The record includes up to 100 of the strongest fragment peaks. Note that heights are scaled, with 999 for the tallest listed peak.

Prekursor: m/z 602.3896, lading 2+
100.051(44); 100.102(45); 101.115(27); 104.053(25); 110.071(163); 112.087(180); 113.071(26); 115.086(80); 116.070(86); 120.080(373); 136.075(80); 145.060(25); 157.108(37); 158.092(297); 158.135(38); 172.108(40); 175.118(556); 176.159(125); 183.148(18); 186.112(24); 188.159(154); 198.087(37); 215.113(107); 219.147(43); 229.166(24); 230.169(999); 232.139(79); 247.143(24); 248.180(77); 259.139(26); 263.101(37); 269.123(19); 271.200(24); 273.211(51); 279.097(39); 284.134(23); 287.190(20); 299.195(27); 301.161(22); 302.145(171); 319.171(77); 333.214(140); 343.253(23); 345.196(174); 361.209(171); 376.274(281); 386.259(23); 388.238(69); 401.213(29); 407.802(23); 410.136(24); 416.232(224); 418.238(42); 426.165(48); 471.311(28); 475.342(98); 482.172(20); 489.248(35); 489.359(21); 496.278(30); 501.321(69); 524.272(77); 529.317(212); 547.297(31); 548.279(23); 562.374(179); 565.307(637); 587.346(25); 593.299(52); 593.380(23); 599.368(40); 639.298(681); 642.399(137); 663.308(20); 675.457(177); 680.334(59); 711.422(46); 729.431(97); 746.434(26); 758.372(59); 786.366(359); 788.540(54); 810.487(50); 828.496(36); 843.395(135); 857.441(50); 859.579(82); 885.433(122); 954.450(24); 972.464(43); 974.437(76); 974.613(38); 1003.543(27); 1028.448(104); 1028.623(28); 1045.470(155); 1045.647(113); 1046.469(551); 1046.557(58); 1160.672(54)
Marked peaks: y1+ = 376.27, y2+ = 475.34, y3+ = 562.37, y4+ = 675.46, y5+ = 788.54, y6+ = 859.58, b1+ = 345.20, b2+ = 416.23, b3+ = 529.32, b4+ = 642.40, b5+ = 729.43, b6+ = 828.50, y5-NH3++ = 386.26, b5-H2O+ = 711.42, b6-H2O+ = 810.49, a2+ = 388.24, a3+ = 501.32, prec-H2O++ = 593.38, whole tag = 230.17
Best match: [+229.1629]-DAILSVK[+229.1629]
Conf.: almost certain
Modified residues: a TMT 6/10/11-plex tag on the N-terminus and a TMT 6/10/11-plex tag on K7 | Precursor error: +0.5 ppm | Matched intensity: 28% | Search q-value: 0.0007 | From protein: POC1 centriolar protein homolog A (NEMVEDRAFT_v1g162437, A7RTA6) | Protein positions: 61-67 | Organism: Nematostella vectensis | Residues the ladder does not order: none

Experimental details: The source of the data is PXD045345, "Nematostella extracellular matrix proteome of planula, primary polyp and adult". This sample is of Nematostella vectensis origin. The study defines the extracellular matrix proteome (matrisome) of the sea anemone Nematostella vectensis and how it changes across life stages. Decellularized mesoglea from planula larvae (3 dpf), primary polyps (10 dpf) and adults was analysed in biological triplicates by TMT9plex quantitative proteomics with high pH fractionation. Recorded for this sample: material: decellularized mesoglea (extracellular matrix). Proteolytic enzyme: trypsin. Which instrument? Q Exactive.